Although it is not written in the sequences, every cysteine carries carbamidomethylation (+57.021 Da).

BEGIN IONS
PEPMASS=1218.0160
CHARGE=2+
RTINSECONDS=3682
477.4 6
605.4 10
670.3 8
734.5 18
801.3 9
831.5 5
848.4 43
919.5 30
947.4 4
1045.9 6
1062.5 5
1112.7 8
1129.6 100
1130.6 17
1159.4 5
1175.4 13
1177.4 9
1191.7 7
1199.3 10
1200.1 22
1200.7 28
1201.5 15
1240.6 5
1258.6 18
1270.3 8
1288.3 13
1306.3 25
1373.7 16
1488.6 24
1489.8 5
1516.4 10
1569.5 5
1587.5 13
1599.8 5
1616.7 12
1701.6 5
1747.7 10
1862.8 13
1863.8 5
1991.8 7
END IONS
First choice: ESQVEDMQDDEPLANEQNTSR
Match probability: 0.99
Alternative assignments: none found
Mods: none; Theoretical neutral mass: 2434.0190 Da; Mass error: -0.7 ppm; Explained intensity: 78%; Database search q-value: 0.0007; Source protein: Essential nuclear protein 1 (ENP1, P38333); Protein's organism: Saccharomyces cerevisiae; Observed mass: 2434.017 Da; Order taken from the database: E1-Q3, P12-L13, N18-R21
Assigned peaks: y_10 (1129.6); y_7 (848.4); y_8 (919.5); b_11 (1306.3); y_13 (1488.6); y_11 (1258.6); y_6 (734.5); y_10 13C (1130.6); y_12 (1373.7); b_11-18 (1288.3); b_14 (1587.5); y_16 (1862.8); y_14 (1616.7); y_15 (1747.7); y_5 (605.4); b_7-18 (801.3); b_10 (1177.4); b_6-18 (670.3); y_17 (1991.8); y_18^2 (1045.9); y_4 (477.4); y_16 13C (1863.8); b_15 (1701.6); y_11-18 (1240.6); y_13 13C (1489.8); b_9 (1062.5); y_14-17 (1599.8); b_10-18 (1159.4); y_7-17 (831.5); b_8 (947.4)

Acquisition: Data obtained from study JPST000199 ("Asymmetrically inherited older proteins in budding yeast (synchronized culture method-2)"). Species sampled: Saccharomyces cerevisiae. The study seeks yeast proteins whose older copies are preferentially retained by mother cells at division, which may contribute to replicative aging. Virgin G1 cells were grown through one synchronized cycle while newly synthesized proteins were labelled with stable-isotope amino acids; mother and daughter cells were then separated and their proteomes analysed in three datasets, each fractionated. Experimental condition: run type: fraction series; material: daughter cells; time: one synchronized cell cycle from virgin G1 cells; fraction: 1. The enzyme used for digestion was trypsin. The instrument in this experiment was LTQ Orbitrap. Fragment masses are of low resolution, good to about 0.5 m/z.